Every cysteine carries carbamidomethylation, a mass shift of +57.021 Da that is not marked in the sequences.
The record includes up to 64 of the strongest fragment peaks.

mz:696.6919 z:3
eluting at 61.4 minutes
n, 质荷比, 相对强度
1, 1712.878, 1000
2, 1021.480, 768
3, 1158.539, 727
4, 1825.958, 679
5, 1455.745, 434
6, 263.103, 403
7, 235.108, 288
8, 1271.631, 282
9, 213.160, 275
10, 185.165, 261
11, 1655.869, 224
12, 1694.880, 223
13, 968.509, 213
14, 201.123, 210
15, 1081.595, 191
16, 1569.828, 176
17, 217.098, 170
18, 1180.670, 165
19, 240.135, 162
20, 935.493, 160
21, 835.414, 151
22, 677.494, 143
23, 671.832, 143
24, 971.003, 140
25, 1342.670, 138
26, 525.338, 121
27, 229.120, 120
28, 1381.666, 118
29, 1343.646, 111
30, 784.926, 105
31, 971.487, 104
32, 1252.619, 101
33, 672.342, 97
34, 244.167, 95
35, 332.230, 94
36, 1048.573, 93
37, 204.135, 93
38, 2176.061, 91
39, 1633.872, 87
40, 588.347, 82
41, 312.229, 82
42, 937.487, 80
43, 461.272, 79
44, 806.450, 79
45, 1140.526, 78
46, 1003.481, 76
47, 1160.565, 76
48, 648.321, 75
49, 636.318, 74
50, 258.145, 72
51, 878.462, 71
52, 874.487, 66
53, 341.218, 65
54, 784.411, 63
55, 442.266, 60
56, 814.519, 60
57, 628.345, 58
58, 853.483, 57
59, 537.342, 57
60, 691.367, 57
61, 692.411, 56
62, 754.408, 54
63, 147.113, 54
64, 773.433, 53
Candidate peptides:
#1 FDLGSLLALHGEGSTEEKGK (0.99)
Chemical formula: C91H146N24O32 | Calculated mass: 2087.0535 Da | Error: +0.2 ppm | Share of listed intensity explained: 64% | Bond coverage: 16 of 19 | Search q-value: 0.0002 | Source protein: Small ribosomal subunit protein eS1 (RPS1, P40910) | Residues: 223-242 | Taxon: Candida albicans | Measured neutral mass: 2087.054 Da | Order not fixed by the main ion series: G11-E12, G13-S14, T15-E16
Interpreted peaks: 147.113 [y1], 201.123 [SL internal], 204.135 [y2], 229.120 [DL internal], 235.108 [a2], 240.135 [EK-H2O internal], 258.145 [EK internal], 263.103 [b2], 332.230 [y3], 461.272 [y4], 636.318 [y12^2], 671.832 [y13^2], 691.367 [y6], 784.926 [y15^2], 835.414 [y8], 971.003 [y19^2], 971.487 [b19^2], 1003.481 [y10-H2O], 1021.480 [y10], 1140.526 [y11-H2O], 1158.539 [y11], 1271.631 [y12], 1342.670 [y13], 1455.745 [y14], 1655.869 [y16], 1694.880 [y17-H2O], 1712.878 [y17], 1825.958 [y18]

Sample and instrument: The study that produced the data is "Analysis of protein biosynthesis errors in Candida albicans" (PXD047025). The sample was prepared from Candida albicans. Conditions of this sample: strain: T0; genotype: wild type; material: cells; medium: YPD; time: exponential phase (OD 1.0-1.5). The sample was digested using trypsin. MS/MS acquired on Q Exactive.